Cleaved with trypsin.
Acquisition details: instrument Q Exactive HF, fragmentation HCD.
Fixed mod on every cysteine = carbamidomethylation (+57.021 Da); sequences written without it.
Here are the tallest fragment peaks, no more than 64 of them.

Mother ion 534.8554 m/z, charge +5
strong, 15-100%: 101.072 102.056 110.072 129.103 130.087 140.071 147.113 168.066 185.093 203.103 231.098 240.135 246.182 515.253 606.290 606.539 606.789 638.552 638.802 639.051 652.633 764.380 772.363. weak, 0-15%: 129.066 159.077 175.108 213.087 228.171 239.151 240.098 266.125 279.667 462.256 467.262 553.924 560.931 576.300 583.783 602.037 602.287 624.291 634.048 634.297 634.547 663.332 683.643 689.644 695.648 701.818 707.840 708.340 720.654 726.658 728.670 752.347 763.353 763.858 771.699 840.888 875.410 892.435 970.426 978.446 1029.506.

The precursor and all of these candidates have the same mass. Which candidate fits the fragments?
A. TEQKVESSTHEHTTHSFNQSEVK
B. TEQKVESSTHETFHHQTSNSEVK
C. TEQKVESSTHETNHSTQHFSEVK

B
In terms of matched b and y ions, the counts are 12 for A, 19 for B and 12 for C.

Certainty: very strong, 99%
Fragment assignments: imm. Q (101.072), imm. E (102.056), imm. H (110.072), y1-18 (129.103), y1-17 (130.087), y1 (147.113), a2 (203.103), b2-18 (213.087), y2-18 (228.171), b2 (231.098), y2 (246.182), int(HQ) (266.125), y4 (462.256), y9^2 (515.253), y14^3 (560.931), y5 (576.300), y10^2 (583.783), y17^3 (652.633), y6 (663.332), y18^3 (695.648), y12^2 (707.840), y12^2 13C (708.340), y19^3 (728.670), y13-18^2 (763.353), y13-18^2 13C (763.858), y7 (764.380), y13^2 (772.363), y14^2 (840.888), y8-17 (875.410), y8 (892.435), y17^2 (978.446), y9 (1029.506)